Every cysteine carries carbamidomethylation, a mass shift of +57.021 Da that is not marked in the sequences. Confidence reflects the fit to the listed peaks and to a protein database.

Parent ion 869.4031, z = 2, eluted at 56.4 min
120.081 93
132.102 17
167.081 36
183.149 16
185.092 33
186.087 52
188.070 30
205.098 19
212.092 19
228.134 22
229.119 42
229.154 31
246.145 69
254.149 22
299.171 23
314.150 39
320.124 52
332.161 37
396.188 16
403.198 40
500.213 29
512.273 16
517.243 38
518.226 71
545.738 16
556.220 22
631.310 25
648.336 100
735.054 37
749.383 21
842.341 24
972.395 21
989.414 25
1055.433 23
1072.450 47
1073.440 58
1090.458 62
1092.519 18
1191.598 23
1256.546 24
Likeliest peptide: QGINCGPDFTPSFANL
Probability: 0.90
Lower-ranked matches: none found
Calculated mass: 1736.7828 Da; Backbone bonds with an ion: 7 of 15; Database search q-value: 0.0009; Species: Homo sapiens; Precursor neutral mass: 1736.792 Da; Order taken from the database: Q1-G2, N4-D8, P11-A14
Annotation:
- 132.102: y1
- 246.145: y2
- 648.336: y6
- 749.383: y7
- 186.087: b2
- 299.171: b3
- 842.341: b8
- 989.414: b9
- 1090.458: b10
- 228.134: y2-H2O
- 229.119: y2-NH3
- 631.310: y6-NH3
- 396.188: b4-NH3
- 556.220: b5-NH3
- 972.395: b9-NH3
- 1072.450: b10-H2O
- 1073.440: b10-NH3
- 1256.546: b12-H2O
- 167.081: int. PS-H2O
- 185.092: int. PS
- 314.150: int. PSF-H2O
- 332.161: int. PSF
- 403.198: int. PSFA
- 517.243: int. PSFAN
- 120.081: imm F

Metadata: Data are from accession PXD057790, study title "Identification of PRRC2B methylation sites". The analysed material came from Homo sapiens. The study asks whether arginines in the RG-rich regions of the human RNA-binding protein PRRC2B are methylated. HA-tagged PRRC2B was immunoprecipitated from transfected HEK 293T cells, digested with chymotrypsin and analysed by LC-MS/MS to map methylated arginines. Conditions of this sample: strain: HEK 293T; extract: chymotrypsin digest. Digestion was done with chymotrypsin. Acquisition details: instrument Q Exactive, fragmentation HCD.